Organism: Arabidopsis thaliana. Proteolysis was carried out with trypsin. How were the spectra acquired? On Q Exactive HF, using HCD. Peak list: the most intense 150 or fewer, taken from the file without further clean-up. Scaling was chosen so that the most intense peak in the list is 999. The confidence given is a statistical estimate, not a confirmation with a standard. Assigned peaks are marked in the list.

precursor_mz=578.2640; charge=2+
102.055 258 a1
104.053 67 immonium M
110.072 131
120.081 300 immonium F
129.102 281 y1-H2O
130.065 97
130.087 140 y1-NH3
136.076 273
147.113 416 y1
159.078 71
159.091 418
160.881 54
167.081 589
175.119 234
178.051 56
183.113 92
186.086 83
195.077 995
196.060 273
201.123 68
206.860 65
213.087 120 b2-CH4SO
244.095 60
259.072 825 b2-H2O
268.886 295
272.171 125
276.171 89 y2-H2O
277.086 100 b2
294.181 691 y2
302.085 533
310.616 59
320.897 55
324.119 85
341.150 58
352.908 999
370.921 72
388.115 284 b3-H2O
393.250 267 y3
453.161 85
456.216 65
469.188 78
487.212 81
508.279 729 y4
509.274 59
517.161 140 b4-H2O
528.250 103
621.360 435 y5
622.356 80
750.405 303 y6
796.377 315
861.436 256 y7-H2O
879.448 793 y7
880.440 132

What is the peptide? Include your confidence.
EM[Oxidation]EEIDVFK
Estimated confidence: 99%

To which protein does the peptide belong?
Calcium-transporting ATPase 2, plasma membrane-type (ACA2, O81108), residues 944 to 952; it is shared, with other genes numbering 6.

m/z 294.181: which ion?
m/z: 294.181 | Ion: y2 | Description: the last 2 residues (FK), charge 1+

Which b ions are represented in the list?
b2.